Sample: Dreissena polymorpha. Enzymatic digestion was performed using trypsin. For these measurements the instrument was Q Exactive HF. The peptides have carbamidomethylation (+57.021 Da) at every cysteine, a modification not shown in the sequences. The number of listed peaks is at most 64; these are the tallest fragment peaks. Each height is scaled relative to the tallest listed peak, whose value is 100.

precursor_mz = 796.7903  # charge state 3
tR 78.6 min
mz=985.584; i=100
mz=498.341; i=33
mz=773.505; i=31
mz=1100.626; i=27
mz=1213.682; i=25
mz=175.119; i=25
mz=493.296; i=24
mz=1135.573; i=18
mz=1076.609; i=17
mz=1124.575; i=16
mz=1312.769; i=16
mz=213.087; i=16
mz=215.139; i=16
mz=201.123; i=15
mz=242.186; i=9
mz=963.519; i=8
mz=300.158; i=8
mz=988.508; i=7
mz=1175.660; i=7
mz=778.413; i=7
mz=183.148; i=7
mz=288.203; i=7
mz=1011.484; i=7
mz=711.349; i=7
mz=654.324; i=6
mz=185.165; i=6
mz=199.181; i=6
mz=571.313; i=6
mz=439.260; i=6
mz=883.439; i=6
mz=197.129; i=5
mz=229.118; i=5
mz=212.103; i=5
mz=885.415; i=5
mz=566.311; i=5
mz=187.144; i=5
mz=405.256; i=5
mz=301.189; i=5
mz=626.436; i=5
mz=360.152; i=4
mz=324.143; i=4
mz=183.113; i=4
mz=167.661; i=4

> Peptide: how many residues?
Its length is 21 residues.

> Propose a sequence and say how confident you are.
- LKYDLTGTALVIDPDFKPILR (confidence 0.99)

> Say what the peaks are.
m/z 175.119: y1
m/z 288.203: y2
m/z 498.341: y4
m/z 626.436: y5
m/z 773.505: y6
m/z 985.584: y8
m/z 493.296: y8^2+
m/z 1100.626: y9
m/z 1213.682: y10
m/z 1312.769: y11
m/z 242.186: b2
m/z 405.256: b3
m/z 963.519: b9
m/z 1076.609: b10
m/z 1175.660: b11
m/z 187.144: internal-LT-28
m/z 197.129: internal-LT-18
m/z 201.123: internal-DL-28
m/z 213.087: internal-DP
m/z 215.139: internal-LT
m/z 229.118: internal-DL